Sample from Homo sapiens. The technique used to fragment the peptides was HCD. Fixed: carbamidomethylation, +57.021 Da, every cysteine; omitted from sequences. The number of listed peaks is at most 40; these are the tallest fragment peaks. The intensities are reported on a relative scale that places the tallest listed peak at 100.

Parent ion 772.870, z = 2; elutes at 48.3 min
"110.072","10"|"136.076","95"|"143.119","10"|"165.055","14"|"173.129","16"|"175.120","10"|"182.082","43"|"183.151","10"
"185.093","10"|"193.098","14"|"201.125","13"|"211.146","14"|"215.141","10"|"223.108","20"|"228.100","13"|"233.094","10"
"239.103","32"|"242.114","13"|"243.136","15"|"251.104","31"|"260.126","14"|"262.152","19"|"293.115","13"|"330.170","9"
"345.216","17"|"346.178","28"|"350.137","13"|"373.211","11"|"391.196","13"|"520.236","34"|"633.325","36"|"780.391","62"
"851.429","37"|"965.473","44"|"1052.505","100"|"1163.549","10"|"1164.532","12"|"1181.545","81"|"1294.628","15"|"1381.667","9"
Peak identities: y_1 +R (175.120), y_2 +S (262.152), y_3 +E (391.196), y_4 +E (520.236), y_5 +I (633.325), y_6 +F (780.391), y_7 +A (851.429), y_8 +N (965.473), y_9 +S (1052.505), y_10 +E (1181.545), y_11 +I (1294.628), y_12 +S (1381.667), b_2 +YS (251.104), y_10-H2O (1163.549), y_10-NH3 (1164.532), b_2-H2O (233.094), b_3-H2O (346.178), a_2 (223.108), int. SI-CO (173.129), int. SI (201.125), int. IE-CO (215.141), int. IE (243.136), int. SIE (330.170), imm Y (136.076)
Likeliest peptide: YSIESNAFIEESR
Probability correct: 99%
Modifications: none; Chemical formula: C67H101N17O25; Bonds covered: 12 of 12; Neutral mass: 1543.725 Da; Stretches of unproven order: none